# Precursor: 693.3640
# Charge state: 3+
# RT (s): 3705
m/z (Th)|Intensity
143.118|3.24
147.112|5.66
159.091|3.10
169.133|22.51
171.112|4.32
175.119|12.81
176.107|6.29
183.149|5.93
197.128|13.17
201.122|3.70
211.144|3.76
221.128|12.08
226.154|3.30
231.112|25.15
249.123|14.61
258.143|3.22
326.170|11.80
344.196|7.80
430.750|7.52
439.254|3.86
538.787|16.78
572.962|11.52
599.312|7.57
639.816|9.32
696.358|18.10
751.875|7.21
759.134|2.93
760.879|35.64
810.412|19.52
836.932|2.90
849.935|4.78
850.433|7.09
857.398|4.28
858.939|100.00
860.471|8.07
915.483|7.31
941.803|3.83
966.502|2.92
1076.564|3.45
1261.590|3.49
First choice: FTIPVELSDTDVETVTRR
Estimated confidence: secure
Modifications: none
Chemical formula: C90H148N24O32
Share of listed intensity explained: 86%
Bonds covered: 9 of 17
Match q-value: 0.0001
Interpreted peaks: 858.939 y15 2+, 760.879 y13 2+, 231.112 b2-H2O, 169.133 internal PV-CO, 810.412 y14 2+, 696.358 y12 2+, 538.787 y9 2+, 249.123 b2, 197.128 internal PV, 175.119 y1, 221.128 a2, 326.170 internal PVE, 572.962 y15 3+, 639.816 y11 2+, 344.196 b3-H2O, 430.750 y7 2+, 915.483 y16 2+, 751.875 y13-H2O 2+, 850.433 y15-NH3 2+, 183.149 internal IP-CO, 849.935 y15-H2O 2+, 439.254 internal IPVE, 211.144 internal IP, 201.122 internal LS, 1261.590 y11-NH3, 1076.564 y9

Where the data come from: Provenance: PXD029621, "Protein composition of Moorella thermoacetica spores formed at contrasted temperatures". Organism of origin: Moorella thermoacetica ATCC 39073. The study asks how sporulation temperature affects the structure and protein composition of Moorella thermoacetica spores. Spores were produced at the optimal (55 °C) or low-limit (45 °C) temperature, and total spore protein extracts were compared by label-free shotgun proteomics on three biological replicates per temperature. Sample conditions: strain: ATCC 39073; material: spores; treatment: sporulation at 55 °C; medium: meat liver agar; extract: total spore protein extract. Peptides were produced with trypsin as the protease. The peptide ions were fragmented by HCD; the mass spectrometer was Exactive Plus.